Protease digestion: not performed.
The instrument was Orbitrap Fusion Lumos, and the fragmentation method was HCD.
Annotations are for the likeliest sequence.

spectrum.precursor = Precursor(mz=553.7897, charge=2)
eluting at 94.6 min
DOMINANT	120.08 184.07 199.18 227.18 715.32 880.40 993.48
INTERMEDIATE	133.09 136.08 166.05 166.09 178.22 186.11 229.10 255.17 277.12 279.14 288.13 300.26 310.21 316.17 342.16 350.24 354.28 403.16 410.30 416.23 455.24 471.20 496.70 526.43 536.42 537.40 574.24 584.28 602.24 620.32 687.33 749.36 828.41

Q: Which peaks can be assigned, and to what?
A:
199.18 → a2
880.40 → y7
227.18 → b2
120.08 → immonium F
993.48 → y8
620.32 → y5
166.09 → y1
749.36 → y6
416.23 → y3
828.41 → b7
342.16 → int. FGH
455.24 → y4-H2O
471.20 → int. EFGH
277.12 → int. EF

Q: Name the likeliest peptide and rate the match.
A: ILMEFGHLF
ID confidence: firm

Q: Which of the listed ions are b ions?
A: b2 and b7.

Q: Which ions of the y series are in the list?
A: y1, y3, y5, y6, y7 and y8.

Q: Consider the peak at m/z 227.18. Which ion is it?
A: It is b2 at m/z 227.18: the first 2 residues (IL), charge 1+.

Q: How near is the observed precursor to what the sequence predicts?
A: m/z calculated: 553.7888. Resulting error: +1.6 ppm.